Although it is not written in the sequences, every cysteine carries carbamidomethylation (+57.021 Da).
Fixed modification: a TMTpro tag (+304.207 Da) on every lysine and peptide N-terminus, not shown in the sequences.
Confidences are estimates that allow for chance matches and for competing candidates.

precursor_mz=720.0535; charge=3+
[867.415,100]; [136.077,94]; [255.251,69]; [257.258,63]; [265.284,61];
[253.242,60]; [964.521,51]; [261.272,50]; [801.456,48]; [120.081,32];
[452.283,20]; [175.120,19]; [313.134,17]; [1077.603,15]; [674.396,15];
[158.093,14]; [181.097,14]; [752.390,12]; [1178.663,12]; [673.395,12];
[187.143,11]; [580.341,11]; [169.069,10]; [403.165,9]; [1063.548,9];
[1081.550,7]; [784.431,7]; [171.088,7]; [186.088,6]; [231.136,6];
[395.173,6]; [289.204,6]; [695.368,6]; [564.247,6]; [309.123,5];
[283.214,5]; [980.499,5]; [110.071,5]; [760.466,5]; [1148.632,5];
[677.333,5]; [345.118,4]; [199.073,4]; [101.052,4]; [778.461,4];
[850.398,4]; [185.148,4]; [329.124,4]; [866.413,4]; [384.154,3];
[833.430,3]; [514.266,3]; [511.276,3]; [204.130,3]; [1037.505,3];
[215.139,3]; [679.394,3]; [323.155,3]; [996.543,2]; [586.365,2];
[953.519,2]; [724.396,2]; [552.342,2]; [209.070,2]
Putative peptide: FQDGDITLYQSNAILR
Estimated confidence: 99%
Elemental formula: C90[13C]7H153N23[15N]2O30
Explained intensity: 50%
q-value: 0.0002
Observed mass: 2157.139 Da
Explained peaks: [(175.120, "y1"), (586.365, "y5"), (673.395, "y6"), (801.456, "y7"), (964.521, "y8"), (1077.603, "y9"), (1178.663, "y10"), (452.283, "b1"), (580.341, "b2"), (695.368, "b3"), (752.390, "b4"), (867.415, "b5"), (980.499, "b6"), (1081.550, "b7"), (158.093, "y1-NH3"), (784.431, "y7-NH3"), (850.398, "b5-NH3"), (552.342, "a2"), (724.396, "a4"), (186.088, "NA internal"), (187.143, "IT-CO internal"), (215.139, "IT internal"), (120.081, "immonium F"), (136.077, "immonium Y")]

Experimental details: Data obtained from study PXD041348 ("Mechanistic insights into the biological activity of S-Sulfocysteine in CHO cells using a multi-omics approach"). The sample originates from Cricetulus griseus. Enzyme: trypsin. The mass spectrometer used for acquisition was timsTOF Pro.